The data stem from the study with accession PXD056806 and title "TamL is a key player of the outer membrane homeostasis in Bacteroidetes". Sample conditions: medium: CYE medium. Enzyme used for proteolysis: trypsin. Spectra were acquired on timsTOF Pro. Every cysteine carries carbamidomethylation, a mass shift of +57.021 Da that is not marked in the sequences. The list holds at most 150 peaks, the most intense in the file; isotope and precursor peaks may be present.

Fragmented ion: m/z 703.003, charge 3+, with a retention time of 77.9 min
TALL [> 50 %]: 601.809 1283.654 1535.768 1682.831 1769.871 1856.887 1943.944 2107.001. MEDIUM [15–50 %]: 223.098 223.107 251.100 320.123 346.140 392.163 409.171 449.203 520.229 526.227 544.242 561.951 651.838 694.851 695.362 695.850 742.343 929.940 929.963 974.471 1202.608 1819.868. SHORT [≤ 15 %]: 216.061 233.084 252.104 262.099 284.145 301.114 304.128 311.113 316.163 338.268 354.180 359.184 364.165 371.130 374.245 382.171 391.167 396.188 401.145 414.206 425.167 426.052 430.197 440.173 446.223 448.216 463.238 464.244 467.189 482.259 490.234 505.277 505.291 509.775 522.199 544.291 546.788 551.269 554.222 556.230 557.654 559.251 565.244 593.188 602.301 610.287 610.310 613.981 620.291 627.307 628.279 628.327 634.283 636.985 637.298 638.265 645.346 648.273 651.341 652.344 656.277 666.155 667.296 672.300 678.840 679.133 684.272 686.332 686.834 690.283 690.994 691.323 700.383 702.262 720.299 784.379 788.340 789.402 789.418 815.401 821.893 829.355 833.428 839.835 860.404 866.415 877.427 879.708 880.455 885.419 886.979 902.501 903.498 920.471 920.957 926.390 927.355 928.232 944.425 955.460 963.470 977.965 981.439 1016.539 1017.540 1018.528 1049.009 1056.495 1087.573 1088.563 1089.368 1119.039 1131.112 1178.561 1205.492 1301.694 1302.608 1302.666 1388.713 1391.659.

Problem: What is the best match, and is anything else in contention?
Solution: YSSSFFSVN[+0.9840]ANLFHMNLK
Confidence: 0.99

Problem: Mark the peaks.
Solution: 374.25 y3, 505.28 y4, 789.40 y6, 902.50 y7, 1016.54 y8, 1087.57 y9, 544.29 y9++, 1202.61 y10, 601.81 y10++, 1301.69 y11, 651.34 y11++, 1388.71 y12, 694.85 y12++, 1535.77 y13, 1682.83 y14, 1769.87 y15, 1856.89 y16, 1943.94 y17, 251.10 b2, 425.17 b4, 1205.49 b11, 686.33 y12-NH3++, 963.47 y17-H2O++, 320.12 b3-H2O, 554.22 b5-H2O, 788.34 b7-H2O, 223.11 a2, 2107.00 p, 301.11 int N[+0.9840]AN, 409.17 int SSSF, 449.20 int FSVN[+0.9840], 686.83 y12-NH3++ iso1, 903.50 y7 iso1, 1017.54 y8 iso1

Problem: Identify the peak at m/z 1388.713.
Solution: What appears at m/z 1388.713 is y12, namely the last 12 residues (SVNANLFHMNLK), charge 1+.